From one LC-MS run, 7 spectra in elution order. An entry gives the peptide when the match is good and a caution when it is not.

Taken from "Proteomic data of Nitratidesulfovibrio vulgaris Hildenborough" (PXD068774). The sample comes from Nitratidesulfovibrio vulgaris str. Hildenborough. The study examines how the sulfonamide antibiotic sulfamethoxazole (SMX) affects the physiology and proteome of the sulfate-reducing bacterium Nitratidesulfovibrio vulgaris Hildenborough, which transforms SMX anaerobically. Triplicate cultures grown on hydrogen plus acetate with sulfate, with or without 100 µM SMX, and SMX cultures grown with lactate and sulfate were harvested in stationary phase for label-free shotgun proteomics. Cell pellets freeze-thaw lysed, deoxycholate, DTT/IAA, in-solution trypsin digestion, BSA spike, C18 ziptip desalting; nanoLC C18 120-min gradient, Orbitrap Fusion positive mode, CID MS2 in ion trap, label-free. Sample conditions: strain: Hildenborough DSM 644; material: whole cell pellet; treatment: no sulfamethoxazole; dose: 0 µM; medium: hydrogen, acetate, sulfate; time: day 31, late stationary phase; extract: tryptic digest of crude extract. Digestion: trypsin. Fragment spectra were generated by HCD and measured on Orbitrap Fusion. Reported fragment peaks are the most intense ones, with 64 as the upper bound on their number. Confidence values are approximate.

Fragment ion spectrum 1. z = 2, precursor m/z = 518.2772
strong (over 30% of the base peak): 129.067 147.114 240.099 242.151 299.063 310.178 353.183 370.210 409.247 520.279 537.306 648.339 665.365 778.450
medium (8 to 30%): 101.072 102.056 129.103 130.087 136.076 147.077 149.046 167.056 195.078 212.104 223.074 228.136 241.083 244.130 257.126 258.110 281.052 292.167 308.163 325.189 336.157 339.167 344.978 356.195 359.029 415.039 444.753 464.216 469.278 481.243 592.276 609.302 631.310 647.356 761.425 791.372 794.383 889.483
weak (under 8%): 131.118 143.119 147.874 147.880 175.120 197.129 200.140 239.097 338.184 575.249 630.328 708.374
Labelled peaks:
147.114,y(1) +K
310.178,y(2) +Y
409.247,y(3) +V
537.306,y(4) +Q
665.365,y(5) +Q
778.450,y(6) +L
258.110,b(2) +EQ
129.103,y(1)-H2O
130.087,y(1)-NH3
292.167,y(2)-H2O
520.279,y(4)-NH3
648.339,y(5)-NH3
761.425,y(6)-NH3
889.483,y(7)-NH3
240.099,b(2)-H2O
241.083,b(2)-NH3
353.183,b(3)-H2O
481.243,b(4)-H2O
609.302,b(5)-H2O
708.374,b(6)-H2O
102.056,a(1)
200.140,internal QV-CO
228.136,internal QV
242.151,internal QL
257.126,internal QQ
356.195,internal QQV
370.210,internal QLQ
469.278,internal LQQV
101.072,imm(Q)
136.076,imm(Y)
Top candidate: EQLQQVYK 0.99
PTMs: none | Taxon: Nitratidesulfovibrio vulgaris | Stretches of unproven order: E1-Q2

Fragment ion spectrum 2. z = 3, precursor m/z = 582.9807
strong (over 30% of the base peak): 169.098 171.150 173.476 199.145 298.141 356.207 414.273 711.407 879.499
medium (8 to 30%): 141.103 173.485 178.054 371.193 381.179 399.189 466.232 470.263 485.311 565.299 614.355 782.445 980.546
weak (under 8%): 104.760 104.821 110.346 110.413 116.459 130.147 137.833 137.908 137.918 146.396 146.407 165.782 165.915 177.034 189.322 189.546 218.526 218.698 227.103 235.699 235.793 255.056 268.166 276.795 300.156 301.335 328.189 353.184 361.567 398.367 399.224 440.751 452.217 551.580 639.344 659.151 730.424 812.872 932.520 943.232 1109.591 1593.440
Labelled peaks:
414.273,y(4)
485.311,y(5) +A
614.355,y(6) +E
711.407,y(7) +P
356.207,y(7)^2+
782.445,y(8) +A
879.499,y(9) +P
980.546,y(10) +T
1109.591,y(11) +E
639.344,y(13)^2+ +PA
199.145,b(2) +VV
328.189,b(3) +E
399.224,b(4) +A
470.263,b(5) +A
171.150,a(2)
141.103,internal AP-CO
169.098,internal AP
227.103,internal PE
268.166,internal PAV
298.141,internal PAE
300.156,internal VEA
371.193,internal VEAA
399.189,internal PAET
466.232,internal PAPEA
565.299,internal PEAPAV
Top candidate: VVEAAPAETPAPEAPAVK 0.99
PTMs: none | Taxon: Nitratidesulfovibrio vulgaris | Stretches of unproven order: P6-A7, P15-K18

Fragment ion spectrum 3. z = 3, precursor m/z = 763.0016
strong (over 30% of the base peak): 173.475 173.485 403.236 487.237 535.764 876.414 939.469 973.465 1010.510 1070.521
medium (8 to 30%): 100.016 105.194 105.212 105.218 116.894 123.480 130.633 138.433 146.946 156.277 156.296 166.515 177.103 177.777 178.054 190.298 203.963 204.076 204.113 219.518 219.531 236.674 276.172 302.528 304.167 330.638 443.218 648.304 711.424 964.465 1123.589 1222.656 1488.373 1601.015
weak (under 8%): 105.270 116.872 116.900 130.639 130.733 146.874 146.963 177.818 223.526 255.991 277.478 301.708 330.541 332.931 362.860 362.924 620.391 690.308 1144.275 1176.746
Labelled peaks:
876.414,y(8)
973.465,y(9) +P
487.237,y(9)^2+
1070.521,y(10) +P
535.764,y(10)^2+
Top candidate: QTGGWGGGDQGDTPPPSGPDFEK 0.60

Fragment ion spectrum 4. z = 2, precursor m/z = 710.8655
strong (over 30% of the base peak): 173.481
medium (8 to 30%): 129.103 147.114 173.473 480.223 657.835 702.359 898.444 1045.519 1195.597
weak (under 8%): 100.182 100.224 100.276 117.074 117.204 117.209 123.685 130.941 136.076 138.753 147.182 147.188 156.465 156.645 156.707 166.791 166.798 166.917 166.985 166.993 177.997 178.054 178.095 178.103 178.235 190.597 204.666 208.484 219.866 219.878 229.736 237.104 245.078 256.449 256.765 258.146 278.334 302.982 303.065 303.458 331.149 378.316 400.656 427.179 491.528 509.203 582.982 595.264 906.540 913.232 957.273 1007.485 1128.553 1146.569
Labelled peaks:
147.114,y(1) +K
480.223,b(4)
898.444,b(8)
1045.519,b(9) +F
1146.569,b(10) +T
129.103,y(1)-H2O
258.146,y(2)-NH3
1128.553,b(10)-H2O
702.359,precursor-NH3^2+
136.076,imm(Y)
Top candidate: [Gln->pyro-Glu]-QRPDVVYGFTQK 0.90
PTMs: cyclisation to pyroglutamate on the N-terminus | Taxon: Nitratidesulfovibrio vulgaris | Stretches of unproven order: Q1-D4, V5-G8

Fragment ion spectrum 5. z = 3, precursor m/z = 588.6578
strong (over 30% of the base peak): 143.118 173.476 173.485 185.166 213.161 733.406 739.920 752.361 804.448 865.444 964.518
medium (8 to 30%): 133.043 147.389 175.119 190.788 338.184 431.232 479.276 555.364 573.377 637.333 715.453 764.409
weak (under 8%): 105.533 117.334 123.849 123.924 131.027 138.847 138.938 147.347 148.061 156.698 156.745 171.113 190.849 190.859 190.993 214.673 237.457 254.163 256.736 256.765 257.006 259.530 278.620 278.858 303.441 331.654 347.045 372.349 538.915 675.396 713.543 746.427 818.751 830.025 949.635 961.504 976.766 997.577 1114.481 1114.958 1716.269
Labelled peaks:
175.119,y(1) +R
573.377,y(5)
733.406,y(6) +C[Carbamidomethyl]
804.448,y(7) +A
739.920,y(13)^2+
171.113,b(2) +GL
764.409,b(7)
431.232,b(8)^2+ +P
555.364,y(5)-H2O
143.118,a(2)
479.276,internal PRPQ
675.396,internal PRPQPV
133.043,imm(C(cam))
Top candidate: GLDPRPQPVAC[Carbamidomethyl]ATLLR 0.99
PTMs: carbamidomethylation on C11 | Taxon: Nitratidesulfovibrio vulgaris | Stretches of unproven order: G1-L2, P4-Q7, A12-L15
Likely interfering peptide: VIVLDAIYDR, 2+, precursor 588.84. Ions: b(2) 213.161, y(5) 637.333, y(6) 752.361, y(7) 865.444, y(8) 964.518

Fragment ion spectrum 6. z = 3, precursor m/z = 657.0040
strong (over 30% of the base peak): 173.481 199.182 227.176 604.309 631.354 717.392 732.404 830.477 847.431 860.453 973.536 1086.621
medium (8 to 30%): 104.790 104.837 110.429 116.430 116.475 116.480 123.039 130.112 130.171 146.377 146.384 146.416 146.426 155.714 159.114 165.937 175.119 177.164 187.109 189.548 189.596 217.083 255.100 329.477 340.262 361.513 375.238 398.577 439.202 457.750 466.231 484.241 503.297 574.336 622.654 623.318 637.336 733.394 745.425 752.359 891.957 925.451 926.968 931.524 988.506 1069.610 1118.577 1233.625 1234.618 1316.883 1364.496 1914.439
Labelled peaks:
175.119,y(1) +R
375.238,y(3) +TV
503.297,y(4) +Q
574.336,y(5) +A
631.354,y(6) +G
732.404,y(7) +T
847.431,y(8) +D
1118.577,y(11) +LGT
891.957,y(17)^2+
187.109,b(2) +VS
623.318,b(6)
466.231,y(9)-NH3^2+
926.968,y(18)-NH3^2+
159.114,a(2)
Top candidate: VSGIEHIDLGTDTGAQTVR 0.99
PTMs: none | Taxon: Nitratidesulfovibrio vulgaris | Stretches of unproven order: V1-S2, G3-H6, I7-D8, L9-T11, T17-V18

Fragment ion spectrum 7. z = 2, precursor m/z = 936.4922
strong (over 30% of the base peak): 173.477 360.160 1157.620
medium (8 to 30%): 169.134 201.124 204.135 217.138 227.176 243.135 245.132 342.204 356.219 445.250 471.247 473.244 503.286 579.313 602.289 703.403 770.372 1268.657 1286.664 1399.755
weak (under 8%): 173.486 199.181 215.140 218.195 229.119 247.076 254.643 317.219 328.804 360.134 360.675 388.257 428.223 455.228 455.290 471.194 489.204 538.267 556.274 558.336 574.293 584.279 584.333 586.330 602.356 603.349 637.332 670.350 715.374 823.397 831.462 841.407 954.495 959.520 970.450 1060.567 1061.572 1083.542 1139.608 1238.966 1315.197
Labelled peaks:
204.135,y(2) +GK
317.219,y(3) +L
388.257,y(4) +A
503.286,y(5) +D
602.356,y(6) +V
703.403,y(7) +T
831.462,y(8) +Q
959.520,y(9) +Q
1060.567,y(10) +T
1157.620,y(11) +P
579.313,y(11)^2+
1286.664,y(12) +E
1399.755,y(13) +L
245.132,b(2) +LM
360.160,b(3) +D
473.244,b(4) +I
586.330,b(5) +L
715.374,b(6) +E
1139.608,y(11)-H2O
1268.657,y(12)-H2O
217.138,a(2)
445.250,a(4)
558.336,a(5)
199.181,internal IL-CO
201.124,internal TV
215.140,internal LE-CO
227.176,internal IL
229.119,internal DI
243.135,internal LE
247.076,internal MD
342.204,internal DIL
356.219,internal ILE
455.228,internal PTQQ
471.247,internal DILE
556.274,internal PTQQT
1061.572,y(10) 13C
Top candidate: LMDILEPTQQTVDALGK 0.99
PTMs: none | Taxon: Nitratidesulfovibrio vulgaris | Stretches of unproven order: L1-M2, G16-K17